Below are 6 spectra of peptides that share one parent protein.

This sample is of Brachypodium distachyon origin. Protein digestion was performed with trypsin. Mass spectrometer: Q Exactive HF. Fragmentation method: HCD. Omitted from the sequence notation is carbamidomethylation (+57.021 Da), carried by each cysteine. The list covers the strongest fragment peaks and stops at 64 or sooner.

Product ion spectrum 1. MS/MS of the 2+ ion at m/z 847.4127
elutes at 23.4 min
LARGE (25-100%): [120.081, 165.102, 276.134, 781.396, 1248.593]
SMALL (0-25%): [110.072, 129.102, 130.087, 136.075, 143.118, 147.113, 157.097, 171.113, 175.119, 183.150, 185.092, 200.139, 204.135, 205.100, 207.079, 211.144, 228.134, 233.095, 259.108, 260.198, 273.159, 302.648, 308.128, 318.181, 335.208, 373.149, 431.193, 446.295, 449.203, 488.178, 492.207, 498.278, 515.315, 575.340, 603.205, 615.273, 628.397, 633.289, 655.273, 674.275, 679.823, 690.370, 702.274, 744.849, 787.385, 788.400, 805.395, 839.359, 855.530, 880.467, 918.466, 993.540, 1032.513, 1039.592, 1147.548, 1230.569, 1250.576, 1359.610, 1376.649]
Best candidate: GIFQTDNIS[Formyl]DESVIK
Posterior probability: 90%
Competing matches: none in contention
Peak annotations: F immonium at 120.081, y1-H2O at 129.102, y1-NH3 at 130.087, a2 at 143.118, y1 at 147.113, b2 at 171.113, internal NI-CO at 200.139, internal NI at 228.134, y2 at 260.198, internal FQ at 276.134, b3 at 318.181, y4 at 446.295, internal FQTD at 492.207, y5 at 575.340, y12-H2O++ at 679.823, y6 at 690.370, y7-H2O at 787.385, y7 at 805.395, y8 at 918.466, y9 at 1032.513, y10 at 1147.548, y11-H2O at 1230.569, y11 at 1248.593, y12-NH3 at 1359.610, y12 at 1376.649

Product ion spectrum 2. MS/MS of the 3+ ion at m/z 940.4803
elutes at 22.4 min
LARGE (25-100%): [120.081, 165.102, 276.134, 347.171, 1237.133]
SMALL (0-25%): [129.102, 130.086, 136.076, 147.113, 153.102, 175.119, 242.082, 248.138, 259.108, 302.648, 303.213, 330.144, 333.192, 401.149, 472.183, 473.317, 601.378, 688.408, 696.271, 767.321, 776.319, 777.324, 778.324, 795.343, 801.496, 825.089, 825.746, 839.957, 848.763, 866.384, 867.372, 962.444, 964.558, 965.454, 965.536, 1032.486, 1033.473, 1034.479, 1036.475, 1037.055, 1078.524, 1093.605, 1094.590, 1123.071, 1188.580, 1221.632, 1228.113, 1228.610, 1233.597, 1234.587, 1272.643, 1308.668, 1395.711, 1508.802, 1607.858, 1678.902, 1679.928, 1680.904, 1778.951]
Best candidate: FQAPMGDGTHVAVLSSQEYISQGLRK
Posterior probability: 99%
Competing matches: none in contention
Peak annotations: F immonium at 120.081, y1-H2O at 129.102, y1-NH3 at 130.086, Y immonium at 136.076, y1 at 147.113, a2 at 248.138, b2-NH3 at 259.108, b2 at 276.134, y2 at 303.213, b3-NH3 at 330.144, b3 at 347.171, internal PMGD at 401.149, y4 at 473.317, y5 at 601.378, y6 at 688.408, y7 at 801.496, y23+++ at 825.089, y15++ at 839.957, y24+++ at 848.763, y8 at 964.558, y19++ at 1037.055, y9 at 1093.605, y20++ at 1094.590, y21++ at 1123.071, y22++ at 1188.580, y23-H2O++ at 1228.113, y23-NH3++ at 1228.610, y23++ at 1237.133, y24++ at 1272.643, y11 at 1308.668, y12 at 1395.711, y13 at 1508.802, y14 at 1607.858, y15 at 1678.902

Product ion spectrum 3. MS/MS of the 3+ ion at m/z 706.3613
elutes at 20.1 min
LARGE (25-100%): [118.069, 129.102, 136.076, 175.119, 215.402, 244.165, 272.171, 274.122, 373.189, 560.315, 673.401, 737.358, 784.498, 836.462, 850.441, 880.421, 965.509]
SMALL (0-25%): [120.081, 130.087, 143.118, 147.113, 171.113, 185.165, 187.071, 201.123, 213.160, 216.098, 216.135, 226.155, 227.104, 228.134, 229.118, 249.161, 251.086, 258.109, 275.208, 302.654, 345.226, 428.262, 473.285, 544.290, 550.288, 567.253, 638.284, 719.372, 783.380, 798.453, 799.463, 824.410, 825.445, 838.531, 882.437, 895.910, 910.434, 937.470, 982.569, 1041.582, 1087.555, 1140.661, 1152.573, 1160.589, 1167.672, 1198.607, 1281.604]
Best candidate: GDGTHVAVLSSQEYISQGLR
Posterior probability: 99%
Competing matches: none in contention
Peak annotations: Y immonium at 136.076, y1 at 175.119, y3 at 345.226, y4 at 473.285, y5 at 560.315, b6 at 567.253, b7 at 638.284, y6 at 673.401, b8 at 737.358, y15++ at 825.445, y7 at 836.462, b9 at 850.441, b10 at 937.470, y8 at 965.509, b12 at 1152.573, b13 at 1281.604

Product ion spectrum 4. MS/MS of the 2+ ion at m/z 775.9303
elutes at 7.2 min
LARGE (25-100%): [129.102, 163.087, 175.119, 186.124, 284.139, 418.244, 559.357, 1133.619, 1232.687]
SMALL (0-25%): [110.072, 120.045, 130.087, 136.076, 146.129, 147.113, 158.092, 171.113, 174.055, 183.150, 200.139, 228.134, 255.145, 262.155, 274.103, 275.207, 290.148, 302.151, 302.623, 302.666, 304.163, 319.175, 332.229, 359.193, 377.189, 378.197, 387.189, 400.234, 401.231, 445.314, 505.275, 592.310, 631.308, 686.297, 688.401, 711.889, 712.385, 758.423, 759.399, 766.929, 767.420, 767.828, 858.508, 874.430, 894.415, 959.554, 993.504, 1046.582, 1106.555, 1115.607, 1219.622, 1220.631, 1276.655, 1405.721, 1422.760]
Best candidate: KW[Trp->Kynurenin]VSSTGIENIGKK
Posterior probability: 90%
Competing matches: none in contention
Peak annotations: y1-H2O at 129.102, y1-NH3 at 130.087, y1 at 147.113, internal GI at 171.113, internal GK at 186.124, internal NI-CO at 200.139, internal NI at 228.134, internal W[Trp->Kynurenin]V-CO at 262.155, y2 at 275.207, internal W[Trp->Kynurenin]V at 290.148, b2-NH3 at 302.151, b2 at 319.175, y3 at 332.229, internal STGI at 359.193, b3-H2O at 400.234, b3 at 418.244, y4 at 445.314, b4 at 505.275, y5 at 559.357, b5 at 592.310, y6 at 688.401, y13++ at 711.889, y13++ 13C at 712.385, parent-H2O++ at 766.929, parent-NH3++ at 767.420, y8 at 858.508, y9 at 959.554, y10 at 1046.582, b10 at 1106.555, y11-H2O at 1115.607, y11 at 1133.619, b11 at 1219.622, b11 13C at 1220.631, y12 at 1232.687, b12 at 1276.655, y13-NH3 at 1405.721, y13 at 1422.760

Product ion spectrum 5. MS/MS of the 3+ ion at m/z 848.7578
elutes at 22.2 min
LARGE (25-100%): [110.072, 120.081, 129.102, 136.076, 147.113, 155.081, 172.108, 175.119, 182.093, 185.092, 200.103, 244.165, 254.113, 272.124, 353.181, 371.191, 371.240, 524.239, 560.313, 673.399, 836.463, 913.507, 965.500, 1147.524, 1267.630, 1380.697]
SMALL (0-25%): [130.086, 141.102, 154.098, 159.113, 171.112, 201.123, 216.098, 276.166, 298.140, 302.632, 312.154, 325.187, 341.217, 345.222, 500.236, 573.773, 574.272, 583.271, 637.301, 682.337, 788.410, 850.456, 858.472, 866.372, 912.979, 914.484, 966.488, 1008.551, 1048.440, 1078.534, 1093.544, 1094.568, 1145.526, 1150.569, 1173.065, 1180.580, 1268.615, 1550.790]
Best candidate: QAPMGDGTHVAVLSSQEYISQGLR
Posterior probability: 99%
Competing matches: none in contention
Peak annotations: H immonium at 110.072, Y immonium at 136.076, internal VA at 171.112, a2 at 172.108, y1 at 175.119, b2-H2O at 182.093, b2 at 200.103, internal LS at 201.123, internal SQ at 216.098, y3 at 345.222, b11-H2O++ at 524.239, y5 at 560.313, b12-H2O++ at 573.773, b12-NH3++ at 574.272, y6 at 673.399, y12-NH3++ at 682.337, y7 at 836.463, y8 at 965.500, b11-NH3 at 1048.440, y9 at 1093.544, b12-NH3 at 1147.524, y22++ at 1173.065, y10 at 1180.580, y11 at 1267.630, y12 at 1380.697, y14 at 1550.790

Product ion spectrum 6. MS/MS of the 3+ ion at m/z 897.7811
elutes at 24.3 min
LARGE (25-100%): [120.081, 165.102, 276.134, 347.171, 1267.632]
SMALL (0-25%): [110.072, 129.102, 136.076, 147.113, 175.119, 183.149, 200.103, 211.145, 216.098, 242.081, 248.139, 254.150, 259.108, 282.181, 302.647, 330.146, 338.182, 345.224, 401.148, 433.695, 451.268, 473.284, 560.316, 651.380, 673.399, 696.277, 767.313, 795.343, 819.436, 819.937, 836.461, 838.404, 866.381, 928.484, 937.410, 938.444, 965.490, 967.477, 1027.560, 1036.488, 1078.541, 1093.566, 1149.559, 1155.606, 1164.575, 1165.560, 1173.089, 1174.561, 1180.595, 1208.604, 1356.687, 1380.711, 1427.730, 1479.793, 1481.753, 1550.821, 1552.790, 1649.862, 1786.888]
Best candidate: FQAPMGDGTHVAVLSSQEYISQGLR
Posterior probability: 99%
Competing matches: none in contention
Peak annotations: H immonium at 110.072, F immonium at 120.081, Y immonium at 136.076, y1 at 175.119, internal QA at 200.103, internal SQ at 216.098, a2 at 248.139, b2-NH3 at 259.108, b2 at 276.134, b3-NH3 at 330.146, internal THV at 338.182, y3 at 345.224, b3 at 347.171, internal PMGD at 401.148, y4 at 473.284, y5 at 560.316, y6 at 673.399, y7-NH3 at 819.436, y7 at 836.461, y9 at 1093.566, y22-NH3++ at 1164.575, y22++ at 1173.089, y10 at 1180.595, y23++ at 1208.604, y11 at 1267.632, y12 at 1380.711, y13 at 1479.793, y14 at 1550.821

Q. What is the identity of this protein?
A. Ribulose bisphosphate carboxylase/oxygenase activase, chloroplastic (LOC100836073, I1IJ15).

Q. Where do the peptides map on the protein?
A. FQAPMGDGTHVAVLSSQEYISQGLR (87-111), FQAPMGDGTHVAVLSSQEYISQGLRK (87-112), QAPMGDGTHVAVLSSQEYISQGLR (88-111), GDGTHVAVLSSQEYISQGLR (92-111), GIFQTDNISDESVIK (309-323), KWVSSTGIENIGKK (350-363).

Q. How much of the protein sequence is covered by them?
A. They account for 55 of the protein's 465 residues (12%).